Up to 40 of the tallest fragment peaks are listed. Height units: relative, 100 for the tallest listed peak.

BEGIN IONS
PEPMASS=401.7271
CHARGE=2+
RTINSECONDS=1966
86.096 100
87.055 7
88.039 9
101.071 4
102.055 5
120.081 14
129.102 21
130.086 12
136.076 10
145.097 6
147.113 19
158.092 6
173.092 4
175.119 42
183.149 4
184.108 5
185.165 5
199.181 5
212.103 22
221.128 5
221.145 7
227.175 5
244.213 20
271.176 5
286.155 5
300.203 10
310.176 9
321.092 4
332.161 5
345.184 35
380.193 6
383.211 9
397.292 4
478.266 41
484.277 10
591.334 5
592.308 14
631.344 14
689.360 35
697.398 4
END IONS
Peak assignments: 147.113 = y(1) +K, 310.176 = y(2) +Y, 478.266 = y(4) +PA, 592.308 = y(5) +N, 689.360 = y(6) +P, 345.184 = y(6)++, 129.102 = y(1)-H2O, 130.086 = y(1)-NH3, 183.149 = a(2), 184.108 = int PN-CO, 212.103 = int PN, 332.161 = int PAY, 380.193 = int PNPA, 86.096 = Imm-L/I, 87.055 = Imm-N, 136.076 = Imm-Y
Top candidate: IPNPAYK, secure, 99%
Formula: C38H59N9O10 | Calculated mass: 801.4385 Da | Bonds covered: 5 of 6 | Source protein: Calreticulin (CRT, P83003) | Protein positions: 273-279 | Protein's organism: Entamoeba histolytica | Residues whose order the peaks leave open: P4-A5

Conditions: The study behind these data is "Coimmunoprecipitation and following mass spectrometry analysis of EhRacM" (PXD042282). The sample material stems from Entamoeba histolytica HM-1:IMSS. Conditions of this sample: strain: HM-1:IMSS; material: trophozoites; genotype: empty vector (pEhEx-HA mock); treatment: DSP crosslinking; medium: BIS medium; extract: anti-HA co-immunoprecipitation eluate. Digestion: trypsin. Measured on Orbitrap Fusion Lumos.